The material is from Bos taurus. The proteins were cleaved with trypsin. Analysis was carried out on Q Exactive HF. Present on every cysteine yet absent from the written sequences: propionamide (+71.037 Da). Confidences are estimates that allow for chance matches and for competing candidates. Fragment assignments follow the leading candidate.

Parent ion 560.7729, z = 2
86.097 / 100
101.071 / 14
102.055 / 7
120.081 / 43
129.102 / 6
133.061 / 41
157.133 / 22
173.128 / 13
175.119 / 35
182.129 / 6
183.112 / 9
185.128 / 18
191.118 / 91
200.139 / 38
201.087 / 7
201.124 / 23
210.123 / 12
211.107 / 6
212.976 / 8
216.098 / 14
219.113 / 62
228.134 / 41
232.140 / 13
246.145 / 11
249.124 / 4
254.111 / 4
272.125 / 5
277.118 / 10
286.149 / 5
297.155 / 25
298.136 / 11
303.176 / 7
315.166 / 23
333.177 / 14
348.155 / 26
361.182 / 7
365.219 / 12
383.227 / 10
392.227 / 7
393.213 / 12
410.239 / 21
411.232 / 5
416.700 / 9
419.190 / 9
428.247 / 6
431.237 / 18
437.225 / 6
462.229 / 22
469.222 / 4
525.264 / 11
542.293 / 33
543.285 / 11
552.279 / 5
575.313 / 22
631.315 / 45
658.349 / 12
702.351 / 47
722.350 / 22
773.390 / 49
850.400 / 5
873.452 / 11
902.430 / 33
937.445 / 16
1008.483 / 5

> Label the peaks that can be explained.
175.119 (y1 +R), 303.176 (y2 +Q), 431.237 (y3 +Q), 631.315 (y5 +AE), 702.351 (y6 +A), 773.390 (y7 +A), 902.430 (y8 +E), 219.113 (b2 +AF), 348.155 (b3 +E), 419.190 (b4 +A), 286.149 (y2-NH3), 191.118 (a2), 254.111 (internal EAA-H2O), 272.125 (internal EAA), 101.071 (imm. Q), 102.055 (imm. E), 120.081 (imm. F)

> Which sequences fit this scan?
AFEAAAEQQR (0.99)

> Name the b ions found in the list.
b2, b3 and b4.

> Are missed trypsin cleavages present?
Missed cleavages: none.